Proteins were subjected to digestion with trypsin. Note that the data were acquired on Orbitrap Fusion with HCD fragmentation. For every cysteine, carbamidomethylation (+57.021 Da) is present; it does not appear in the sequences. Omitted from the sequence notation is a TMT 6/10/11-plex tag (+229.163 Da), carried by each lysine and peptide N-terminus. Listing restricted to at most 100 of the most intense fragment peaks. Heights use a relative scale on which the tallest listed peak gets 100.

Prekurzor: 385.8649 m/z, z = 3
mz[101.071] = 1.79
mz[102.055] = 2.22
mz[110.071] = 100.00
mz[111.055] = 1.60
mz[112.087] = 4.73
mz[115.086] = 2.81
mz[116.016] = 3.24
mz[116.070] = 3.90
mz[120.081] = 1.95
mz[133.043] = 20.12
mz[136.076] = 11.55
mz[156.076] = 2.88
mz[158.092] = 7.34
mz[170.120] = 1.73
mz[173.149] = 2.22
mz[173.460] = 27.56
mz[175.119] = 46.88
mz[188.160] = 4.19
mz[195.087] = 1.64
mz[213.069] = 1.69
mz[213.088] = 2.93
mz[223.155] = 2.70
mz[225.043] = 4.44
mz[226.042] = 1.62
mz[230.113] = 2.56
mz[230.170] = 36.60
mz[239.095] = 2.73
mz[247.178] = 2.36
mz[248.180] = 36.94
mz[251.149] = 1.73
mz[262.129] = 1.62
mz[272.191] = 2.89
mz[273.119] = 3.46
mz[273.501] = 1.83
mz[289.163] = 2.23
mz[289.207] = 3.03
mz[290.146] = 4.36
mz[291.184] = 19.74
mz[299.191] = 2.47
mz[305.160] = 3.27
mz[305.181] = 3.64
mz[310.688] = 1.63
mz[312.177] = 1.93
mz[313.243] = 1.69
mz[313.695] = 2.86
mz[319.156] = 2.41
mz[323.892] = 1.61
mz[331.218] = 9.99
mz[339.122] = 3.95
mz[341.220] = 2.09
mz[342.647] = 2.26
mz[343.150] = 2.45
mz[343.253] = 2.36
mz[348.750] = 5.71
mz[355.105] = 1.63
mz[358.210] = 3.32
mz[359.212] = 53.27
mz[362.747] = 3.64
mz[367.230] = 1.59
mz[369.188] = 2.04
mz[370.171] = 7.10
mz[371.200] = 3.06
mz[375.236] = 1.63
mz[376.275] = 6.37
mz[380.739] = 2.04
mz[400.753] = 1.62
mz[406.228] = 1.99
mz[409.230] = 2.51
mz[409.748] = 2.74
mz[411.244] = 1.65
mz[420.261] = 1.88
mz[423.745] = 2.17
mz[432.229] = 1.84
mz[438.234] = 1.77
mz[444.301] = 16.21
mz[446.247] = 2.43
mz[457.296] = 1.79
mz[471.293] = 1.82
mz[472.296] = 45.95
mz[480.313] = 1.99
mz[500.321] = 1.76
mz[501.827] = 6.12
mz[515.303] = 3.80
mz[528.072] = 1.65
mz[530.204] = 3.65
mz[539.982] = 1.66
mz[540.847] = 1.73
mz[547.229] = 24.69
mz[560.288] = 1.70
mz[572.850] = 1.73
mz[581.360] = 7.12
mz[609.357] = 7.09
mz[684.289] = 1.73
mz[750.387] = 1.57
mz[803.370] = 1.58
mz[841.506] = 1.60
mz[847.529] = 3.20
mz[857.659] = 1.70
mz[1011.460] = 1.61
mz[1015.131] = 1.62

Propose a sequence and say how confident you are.
ELHCPDR (prob. 0.95)

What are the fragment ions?
y1	175.12
y2	290.15
y4	547.23
y5	684.29
y5++	342.65
b1	359.21
b2	472.30
b3	609.36
b3++	305.18
y1-NH3	158.09
y2-NH3	273.12
y3-H2O	369.19
y3-NH3	370.17
y4-NH3	530.20
a1	331.22
a2	444.30
a3	581.36
internal PD	213.09
internal LH-CO	223.16
internal LH	251.15
immonium E	102.06
immonium H	110.07
immonium R-NH3	112.09
immonium C(cam)	133.04
whole tag	230.17

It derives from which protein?
Protein FAM98C (FAM98C, Q17RN3), residues 89 to 95.

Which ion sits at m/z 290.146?
That peak, m/z 290.146, is y2: the last 2 residues (DR), charge 1+.